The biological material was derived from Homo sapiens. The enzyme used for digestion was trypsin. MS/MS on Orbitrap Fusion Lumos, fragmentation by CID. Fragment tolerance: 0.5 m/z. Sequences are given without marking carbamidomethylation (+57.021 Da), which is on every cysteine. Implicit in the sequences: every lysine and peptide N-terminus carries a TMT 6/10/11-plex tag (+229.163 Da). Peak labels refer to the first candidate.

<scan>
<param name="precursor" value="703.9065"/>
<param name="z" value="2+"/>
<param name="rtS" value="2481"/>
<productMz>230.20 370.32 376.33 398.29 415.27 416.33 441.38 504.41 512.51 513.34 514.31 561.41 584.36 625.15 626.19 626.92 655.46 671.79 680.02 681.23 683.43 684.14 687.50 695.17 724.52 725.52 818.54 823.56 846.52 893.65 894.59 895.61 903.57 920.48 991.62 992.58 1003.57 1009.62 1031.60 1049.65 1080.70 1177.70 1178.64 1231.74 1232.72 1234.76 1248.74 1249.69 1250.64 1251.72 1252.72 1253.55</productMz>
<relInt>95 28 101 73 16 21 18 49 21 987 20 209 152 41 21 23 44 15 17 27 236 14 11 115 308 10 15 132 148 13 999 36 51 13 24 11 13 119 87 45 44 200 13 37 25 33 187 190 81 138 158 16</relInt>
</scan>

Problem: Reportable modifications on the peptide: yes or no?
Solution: Negative.

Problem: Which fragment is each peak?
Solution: 376.33 = y1, 504.41 = y2, 561.41 = y3, 724.52 = y4, 823.56 = y5, 894.59 = y6, 1009.62 = y7, 1080.70 = y8, 398.29 = b2, 513.34 = b3, 584.36 = b4, 683.43 = b5, 846.52 = b6, 903.57 = b7, 1031.60 = b8, 991.62 = y7-H2O, 370.32 = a2, 655.46 = a5, 695.17 = p-H2O²⁺, 514.31 = b3 M+1, 725.52 = y4 M+1, 895.61 = y6 M+1

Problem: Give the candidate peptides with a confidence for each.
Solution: PADAVYGQK
Confidence: 0.99

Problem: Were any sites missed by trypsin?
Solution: No.

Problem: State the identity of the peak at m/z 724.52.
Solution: Assignment for m/z 724.52: y4, i.e. the last 4 residues (YGQK), charge 1+.